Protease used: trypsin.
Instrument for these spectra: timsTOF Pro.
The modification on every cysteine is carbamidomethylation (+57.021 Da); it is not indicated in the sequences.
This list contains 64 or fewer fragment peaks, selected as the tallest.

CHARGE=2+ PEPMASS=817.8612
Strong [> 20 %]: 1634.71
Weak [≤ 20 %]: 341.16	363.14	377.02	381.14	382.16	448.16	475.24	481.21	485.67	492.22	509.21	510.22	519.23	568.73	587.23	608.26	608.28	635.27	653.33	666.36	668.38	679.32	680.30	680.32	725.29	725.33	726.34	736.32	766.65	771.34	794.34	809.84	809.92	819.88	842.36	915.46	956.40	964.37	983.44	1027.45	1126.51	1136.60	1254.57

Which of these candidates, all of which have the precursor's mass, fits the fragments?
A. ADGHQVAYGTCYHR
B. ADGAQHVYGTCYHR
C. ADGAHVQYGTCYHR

The answer is A.

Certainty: firm
Assigned peaks:
363.14	b4-H2O
475.24	y3
492.22	b10-NH3^2
509.21	b5
608.28	b6
635.27	y4
679.32	b7
736.32	y5
956.40	y7
983.44	b10-NH3
1027.45	y8
1126.51	y9
1254.57	y10
1634.71	prec